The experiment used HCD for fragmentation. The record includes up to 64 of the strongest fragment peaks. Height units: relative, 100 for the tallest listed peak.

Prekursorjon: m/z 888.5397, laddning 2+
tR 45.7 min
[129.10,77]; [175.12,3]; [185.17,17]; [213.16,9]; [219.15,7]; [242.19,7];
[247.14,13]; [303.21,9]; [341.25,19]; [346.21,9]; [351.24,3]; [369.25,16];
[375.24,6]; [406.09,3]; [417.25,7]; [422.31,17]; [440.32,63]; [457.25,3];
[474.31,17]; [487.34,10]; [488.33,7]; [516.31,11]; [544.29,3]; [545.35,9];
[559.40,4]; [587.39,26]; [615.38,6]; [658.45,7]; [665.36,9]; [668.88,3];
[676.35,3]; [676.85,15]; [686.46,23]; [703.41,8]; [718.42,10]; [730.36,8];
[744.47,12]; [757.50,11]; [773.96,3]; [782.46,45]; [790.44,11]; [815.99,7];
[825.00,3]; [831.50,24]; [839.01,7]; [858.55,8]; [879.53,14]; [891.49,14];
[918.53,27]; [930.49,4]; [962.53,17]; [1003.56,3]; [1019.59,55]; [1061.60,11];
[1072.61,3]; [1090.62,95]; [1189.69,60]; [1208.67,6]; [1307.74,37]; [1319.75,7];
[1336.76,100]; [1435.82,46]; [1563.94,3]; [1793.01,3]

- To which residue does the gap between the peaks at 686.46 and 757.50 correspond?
  Gap of 71.04 observed, consistent with residue mass 71.04 for alanine (A).

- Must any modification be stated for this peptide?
  None.

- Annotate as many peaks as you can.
  y2 +RK (303.21), y4 +AI (487.34), y7 +GSI (744.47), y8 +S (831.50), y9 +S (918.53), y10 +T (1019.59), y11 +A (1090.62), y12 +V (1189.69), y13 +F (1336.76), y13(2+) (668.88), y14 +V (1435.82), y14(2+) (718.42), y15(2+) +K (782.46), y16(2+) +I (839.01), b2 +VI (213.16), b3 +K (341.25), b4 +V (440.32), b5 +F (587.39), b6 +V (686.46), b7 +A (757.50), b8 +T (858.55), y1-18 (129.10), b4-18 (422.31), b11-17 (1072.61), a2 (185.17), a5 (559.40), p-18(2+) (879.53), int(VF-28) (219.15), int(IK) (242.19), int(VF) (247.14), int(VFV) (346.21), int(KVF) (375.24), int(VFVA) (417.25), int(KVFV) (474.31)

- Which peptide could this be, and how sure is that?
  1. VIKVFVATSSGSIAIRK (prob. 99%)

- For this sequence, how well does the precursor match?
  Calculated m/z: 888.5407; error: -1.2 ppm.